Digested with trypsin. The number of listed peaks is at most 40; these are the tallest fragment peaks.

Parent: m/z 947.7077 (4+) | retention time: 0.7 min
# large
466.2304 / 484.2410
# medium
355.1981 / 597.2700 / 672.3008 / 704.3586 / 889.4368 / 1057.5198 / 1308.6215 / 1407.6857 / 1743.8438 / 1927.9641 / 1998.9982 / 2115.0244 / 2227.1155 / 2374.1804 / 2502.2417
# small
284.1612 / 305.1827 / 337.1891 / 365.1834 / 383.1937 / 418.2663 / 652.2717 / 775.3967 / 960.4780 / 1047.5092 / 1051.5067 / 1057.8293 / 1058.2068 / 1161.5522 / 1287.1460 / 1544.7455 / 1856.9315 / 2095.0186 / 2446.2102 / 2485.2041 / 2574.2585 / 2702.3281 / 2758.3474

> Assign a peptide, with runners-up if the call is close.
- QASVTMGPSGNGGAAGAFLDAALAQHVFNSANAGNDLSAK [high]

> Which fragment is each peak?
y3 = 305.18, y4 = 418.27, y7 = 704.36, y8 = 775.40, y9 = 889.44, y10 = 960.48, y11 = 1047.51, y21(2+) = 1057.52, y12 = 1161.55, y26(2+) = 1287.15, y13 = 1308.62, y14 = 1407.69, y15 = 1544.75, y17 = 1743.84, y18 = 1856.93, y19 = 1927.96, y20 = 1999.00, y22 = 2227.12, y23 = 2374.18, y25-17 = 2485.20, y25 = 2502.24, y29 = 2758.35

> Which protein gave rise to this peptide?
Hop family adhesin AlpB (alpB, A0A7K1P1C6, Helicobacter pylori), residues 237 to 276.